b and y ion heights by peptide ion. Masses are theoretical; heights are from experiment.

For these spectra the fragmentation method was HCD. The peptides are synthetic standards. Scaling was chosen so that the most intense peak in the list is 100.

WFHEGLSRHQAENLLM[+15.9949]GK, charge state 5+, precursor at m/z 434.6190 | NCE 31
147.11 46 y1
204.13 42 y2
232.63 2 y4++
351.17 100 y3
384.19 14 b9+++
426.88 13 b10+++
464.25 63 y4
471.21 14 b3
493.57 15 b12+++
531.58 5 b13+++
575.78 13 b9++
577.34 5 y5
639.81 15 b10++
675.33 11 b11++
739.85 22 b12++
796.87 25 b13++

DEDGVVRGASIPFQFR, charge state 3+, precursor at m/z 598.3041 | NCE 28
175.12 2 y1
245.08 33 b2
299.16 1 y4++
322.19 2 y2
347.69 100 y5++
360.10 8 b3
386.19 1 b7++
404.23 2 y6++
414.70 1 b8++
417.13 5 b4
450.25 6 y3
493.73 6 b10++
516.19 3 b5
550.27 1 b11++
589.83 4 y10++
597.31 11 y4
598.80 1 b12++
615.26 1 b6
639.36 21 y11++
688.89 6 y12++
694.37 94 y5
717.40 31 y13++
771.36 1 b7
774.92 81 y14++
807.45 1 y6
839.44 1 y15++
894.48 3 y7
899.42 2 b9
986.45 18 b10
1022.54 1 y9
1099.54 15 b11

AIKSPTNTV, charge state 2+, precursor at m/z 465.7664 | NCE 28
118.09 19 y1
185.13 37 b2
219.13 39 y2
299.68 1 b6++
313.22 6 b3
333.18 3 y3
356.70 5 b7++
400.26 13 b4
407.23 13 b8++
430.25 1 y8++
497.31 2 b5
531.28 15 y5
598.36 13 b6
618.31 14 y6
712.40 38 b7
746.40 100 y7
813.45 12 b8
859.49 4 y8

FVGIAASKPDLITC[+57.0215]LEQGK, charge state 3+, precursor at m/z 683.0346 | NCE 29
147.11 13 y1
204.13 11 y2
247.14 57 b2
304.17 47 b3
332.19 8 y3
417.25 6 b4
418.20 6 y7++
461.24 10 y4
474.74 3 y8++
488.29 2 b5
574.32 8 y5
637.33 9 y11++
701.37 20 y12++
734.35 12 y6
744.89 10 y13++
780.41 20 y14++
815.93 66 y15++
835.40 26 y7
872.47 8 y16++
900.98 100 y17++
948.48 12 y8
950.51 10 y18++
951.00 6 b18++
1061.57 6 y9
1099.61 4 b11
1273.65 41 y11
1401.74 4 y12

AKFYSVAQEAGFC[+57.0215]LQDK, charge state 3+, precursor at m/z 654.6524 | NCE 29
147.11 7 y1
200.14 11 b2
262.14 15 y2
332.16 6 y5++
347.21 4 b3
384.21 5 b7++
390.20 15 y3
405.69 8 y6++
434.21 1 y7++
448.24 4 b8++
469.72 4 y8++
503.28 24 y4
510.27 12 b4
512.76 6 b9++
548.28 1 b10++
597.30 7 b5
663.31 48 y5
696.37 27 b6
767.41 18 b7
808.37 1 y14++
810.38 23 y6
867.40 100 y7
895.47 16 b8
938.44 47 y8
1024.51 13 b9
1067.48 25 y9
1095.55 2 b10
1152.57 3 b11
1195.54 3 y10
1266.58 1 y11
1299.64 1 b12

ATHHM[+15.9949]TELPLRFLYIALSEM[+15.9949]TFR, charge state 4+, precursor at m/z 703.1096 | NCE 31
173.09 1 b2
175.12 5 y1
285.64 1 y4++
310.15 5 b3
322.19 5 y2
348.15 2 b6++
350.16 2 y5++
393.68 10 y6++
412.67 13 b7++
423.24 12 y3
447.21 5 b4
450.22 8 y7++
469.21 8 b8++
484.25 3 b12+++
485.74 1 y8++
521.94 8 b13+++
570.27 20 y4
576.30 7 b14+++
594.25 3 b5
613.99 1 b15+++
652.33 2 b11++
699.31 24 y5
725.87 7 b12++
782.41 46 b13++
786.35 72 y6
824.34 7 b7
831.94 9 y13++
863.94 100 b14++
879.78 2 y21+++
888.48 9 y14++
899.43 26 y7
920.48 52 b15++
937.01 19 y15++
956.00 54 b16++
970.47 18 y8
993.55 3 y16++
1012.54 4 b17++

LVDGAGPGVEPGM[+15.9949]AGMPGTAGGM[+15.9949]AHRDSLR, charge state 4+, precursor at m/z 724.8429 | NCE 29
175.12 2 y1
213.16 5 b2
328.19 2 b3
375.24 4 y3
385.21 1 b4
456.25 4 b5
481.24 37 y14+++
490.26 1 y4
513.27 4 b6
524.92 2 y15+++
529.76 1 y9++
558.27 4 y10++
593.79 4 y11++
610.32 1 b7
616.62 1 y18+++
635.62 1 y19+++
644.31 4 y12++
667.34 4 b8
667.97 39 y20+++
672.83 9 y13++
710.99 1 y21+++
721.35 100 y14++
766.41 8 b9
786.87 5 y15++
795.37 4 y24+++
814.38 3 y25+++
815.38 17 y16++
850.90 11 y17++
870.39 1 b28+++
895.45 13 b10
924.42 1 y18++
952.93 2 y19++
1001.46 8 y20++
1049.53 3 b12
1065.98 2 y21++
1196.56 1 b13
1324.62 2 b15
1455.66 1 b16

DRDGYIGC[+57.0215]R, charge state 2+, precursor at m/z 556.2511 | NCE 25
175.12 4 y1
272.14 3 b2
335.15 1 y2
387.16 10 b3
392.17 5 y3
498.74 100 y8++
505.26 3 y4
607.25 2 b5
668.32 1 y5
720.33 5 b6
725.34 11 y6
777.35 2 b7
840.37 6 y7
937.38 3 b8

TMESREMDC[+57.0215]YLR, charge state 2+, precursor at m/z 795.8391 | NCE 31
175.12 52 y1
233.10 16 b2
288.20 9 y2
451.27 8 y3
605.27 10 b5
611.30 100 y4
615.27 69 y9++
726.32 7 y5
857.36 14 y6
980.38 89 b8
986.41 17 y7
1140.41 10 b9
1303.48 12 b10
1416.56 14 b11

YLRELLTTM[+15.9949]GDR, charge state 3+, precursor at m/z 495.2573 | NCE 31
175.12 24 y1
247.61 8 y4++
277.15 5 b2
281.65 5 b4++
290.15 2 y2
298.13 34 y5++
338.19 14 b5++
347.17 72 y3
348.65 13 y6++
394.74 5 b6++
405.19 2 y7++
433.26 9 b3
445.26 11 b7++
494.20 83 y4
562.30 23 b4
595.25 72 y5
604.31 15 y10++
660.85 7 y11++
675.38 100 b5
696.30 58 y6
788.47 68 b6
809.38 5 y7
889.51 13 b7
990.56 3 b8

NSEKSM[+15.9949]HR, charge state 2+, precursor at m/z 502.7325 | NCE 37
175.12 100 y1
202.08 45 b2
312.18 29 y2
331.12 18 b3
337.67 23 y5++
402.20 8 y6++
445.71 46 y7++
459.21 19 y3
459.22 19 b4
546.25 90 y4
546.25 90 b5
674.34 48 y5
803.38 25 y6
890.41 7 y7

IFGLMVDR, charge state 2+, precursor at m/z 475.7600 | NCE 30
175.12 12 y1
261.16 11 b2
290.15 1 y2
317.17 1 y5++
318.18 13 b3
389.21 6 y3
419.22 1 y7++
520.25 20 y4
633.34 7 y5
690.36 100 y6
837.43 39 y7

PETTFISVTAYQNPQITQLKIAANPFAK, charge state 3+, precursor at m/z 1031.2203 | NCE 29
147.11 9 y1
227.10 57 b2
328.15 70 b3
429.20 24 b4
462.27 48 y4
576.27 70 b5
647.35 20 y6
689.35 55 b6
718.39 51 y7
776.38 24 b7
820.48 75 y15++
831.47 32 y8
875.45 10 b8
877.50 44 y16++
941.53 29 y17++
959.57 25 y9
976.50 17 b9
1023.06 57 y18++
1058.58 30 y19++
1109.10 98 y20++
1158.64 35 y21++
1202.16 100 y22++
1258.70 53 y23++
1301.76 39 y12
1332.23 28 y24++
1639.95 41 y15
1754.00 17 y16